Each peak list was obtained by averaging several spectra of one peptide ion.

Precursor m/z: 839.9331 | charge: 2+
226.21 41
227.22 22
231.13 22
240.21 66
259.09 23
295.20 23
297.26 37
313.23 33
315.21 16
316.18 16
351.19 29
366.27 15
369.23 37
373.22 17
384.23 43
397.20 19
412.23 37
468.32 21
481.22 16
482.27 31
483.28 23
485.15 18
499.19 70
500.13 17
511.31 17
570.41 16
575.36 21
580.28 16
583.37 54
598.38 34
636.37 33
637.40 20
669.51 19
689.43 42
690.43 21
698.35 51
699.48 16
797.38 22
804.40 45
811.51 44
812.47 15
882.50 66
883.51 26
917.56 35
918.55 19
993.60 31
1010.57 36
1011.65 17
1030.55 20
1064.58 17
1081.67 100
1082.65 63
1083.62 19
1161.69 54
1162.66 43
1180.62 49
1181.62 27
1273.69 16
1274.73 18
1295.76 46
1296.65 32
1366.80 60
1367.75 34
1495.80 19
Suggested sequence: SPQADVAQALDTL(+6)ESK (0.99)
Modifications: a heavy SILAC label on L13; Molecular formula: C64[13C]6H117N19O28; Share of listed intensity explained: 55%; Bonds covered: 9 of 15; From protein: Nicotinate phosphoribosyltransferase (pncB, P18133); Location: 138-153; Protein's organism: Escherichia coli; Order taken from the database: S1-Q3, T12-K16
Peaks accounted for: 295.20 is b3-H2O, 313.23 is b3, 366.27 is b4-H2O, 384.23 is b4, 481.22 is b5-H2O, 482.27 is y4 or b5-NH3, 499.19 is b5, 500.13 is b5 isotope, 570.41 is a6, 580.28 is b6-H2O, 583.37 is y5, 598.38 is b6, 669.51 is b7, 698.35 is y6, 699.48 is y6 isotope, 797.38 is b8, 811.51 is y7, 812.47 is y7 isotope, 882.50 is y8, 883.51 is y8 isotope, 1010.57 is y9, 1011.65 is y9 isotope, 1064.58 is y10-NH3, 1081.67 is y10, 1082.65 is y10 isotope, 1180.62 is y11, 1181.62 is y11 isotope, 1295.76 is y12, 1296.65 is y12 isotope, 1366.80 is y13, 1367.75 is y13 isotope

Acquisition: The sample is from Escherichia coli. The fragmentation method was HCD. Expect fragment mass errors of up to 0.5 m/z.